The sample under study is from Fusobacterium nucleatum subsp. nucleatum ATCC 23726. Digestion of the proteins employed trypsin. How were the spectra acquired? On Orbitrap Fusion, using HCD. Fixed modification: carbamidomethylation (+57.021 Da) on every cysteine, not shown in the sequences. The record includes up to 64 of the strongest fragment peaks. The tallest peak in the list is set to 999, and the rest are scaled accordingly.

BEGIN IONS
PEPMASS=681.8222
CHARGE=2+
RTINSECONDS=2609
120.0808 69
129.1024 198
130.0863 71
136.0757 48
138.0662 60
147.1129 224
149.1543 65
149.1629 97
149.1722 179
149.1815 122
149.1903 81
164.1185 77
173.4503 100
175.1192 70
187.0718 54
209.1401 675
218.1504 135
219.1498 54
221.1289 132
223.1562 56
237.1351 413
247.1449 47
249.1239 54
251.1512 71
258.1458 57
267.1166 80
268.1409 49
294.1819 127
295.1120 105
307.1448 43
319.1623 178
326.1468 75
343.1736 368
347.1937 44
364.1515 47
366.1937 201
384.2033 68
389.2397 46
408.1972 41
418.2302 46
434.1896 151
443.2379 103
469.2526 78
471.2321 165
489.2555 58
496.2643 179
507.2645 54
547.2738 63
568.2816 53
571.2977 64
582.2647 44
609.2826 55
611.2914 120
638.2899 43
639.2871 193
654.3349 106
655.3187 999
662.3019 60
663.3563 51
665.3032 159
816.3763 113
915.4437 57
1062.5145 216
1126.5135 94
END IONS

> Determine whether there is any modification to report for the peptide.
Yes. On the peptide: oxidation on M6.

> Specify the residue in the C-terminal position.
K, lysine.

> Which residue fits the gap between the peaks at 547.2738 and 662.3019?
The separation is 115.0281, consistent with aspartate (D) at residue mass 115.0269.

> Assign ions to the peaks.
y1 +K (147.1129), y2 +A (218.1504), y3 +E (347.1937), y4 +A (418.2302), y5 +E (547.2738), y6 +D (662.3019), y10 (1126.5135), b2 +HV (237.1351), b3 +F (384.2033), b7 (816.3763), y1-H2O (129.1024), y1-NH3 (130.0863), y9-CH4SO (915.4437), y10-CH4SO (1062.5145), b3-H2O (366.1937), a2 (209.1401), F immonium (120.0808)

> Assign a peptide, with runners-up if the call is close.
HVFVAM[Oxidation]DEAEAK
Assignment confidence: high

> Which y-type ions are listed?
y1, y2, y3, y4, y5, y6 and y10.

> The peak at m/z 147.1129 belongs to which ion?
m/z: 147.1129 | Ion: y1 | Description: the last residue (K), charge 1+